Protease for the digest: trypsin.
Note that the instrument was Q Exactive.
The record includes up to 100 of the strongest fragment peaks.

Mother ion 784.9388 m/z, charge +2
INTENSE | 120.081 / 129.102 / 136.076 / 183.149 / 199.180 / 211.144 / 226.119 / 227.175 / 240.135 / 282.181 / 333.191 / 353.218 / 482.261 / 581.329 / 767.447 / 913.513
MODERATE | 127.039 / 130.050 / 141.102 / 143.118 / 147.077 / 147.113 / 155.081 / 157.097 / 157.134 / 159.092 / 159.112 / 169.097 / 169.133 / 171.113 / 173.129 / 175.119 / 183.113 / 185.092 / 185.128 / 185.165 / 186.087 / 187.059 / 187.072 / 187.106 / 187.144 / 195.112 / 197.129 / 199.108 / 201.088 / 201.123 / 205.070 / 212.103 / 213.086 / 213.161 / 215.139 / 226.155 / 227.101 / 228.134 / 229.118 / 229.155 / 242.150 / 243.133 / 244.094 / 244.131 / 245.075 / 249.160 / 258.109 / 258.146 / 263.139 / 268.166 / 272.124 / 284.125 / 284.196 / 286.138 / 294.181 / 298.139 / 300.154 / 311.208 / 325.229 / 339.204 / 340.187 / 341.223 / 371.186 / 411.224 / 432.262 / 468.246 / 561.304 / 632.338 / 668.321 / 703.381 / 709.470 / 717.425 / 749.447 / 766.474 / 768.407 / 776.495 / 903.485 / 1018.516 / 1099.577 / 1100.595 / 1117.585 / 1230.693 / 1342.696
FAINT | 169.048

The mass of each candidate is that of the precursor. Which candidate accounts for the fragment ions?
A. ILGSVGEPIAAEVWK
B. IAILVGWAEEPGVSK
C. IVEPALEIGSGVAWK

Option: A; peptide: ILGSVGEPIAAEVWK. b and y ions matched: 11 for A, 2 for B and 3 for C.

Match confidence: confident
Fragment assignments: 129.102 [y1-H2O], 147.113 [y1], 159.092 [immonium W], 199.180 [a2], 226.119 [internal GSV-H2O], 227.175 [b2], 240.135 [internal LGS-H2O], 244.131 [internal GSV], 258.146 [internal LGS], 272.124 [internal AAE], 282.181 [internal PIA], 284.125 [internal GEP], 284.196 [b3], 286.138 [internal VGE], 300.154 [internal AEV], 333.191 [y2], 340.187 [internal EPI], 353.218 [b4-H2O], 411.224 [internal EPIA], 432.262 [y3], 482.261 [internal PIAAE], 561.304 [y4], 581.329 [internal PIAAEV], 632.338 [y5], 703.381 [y6], 913.513 [y8], 1099.577 [y10], 1342.696 [y13]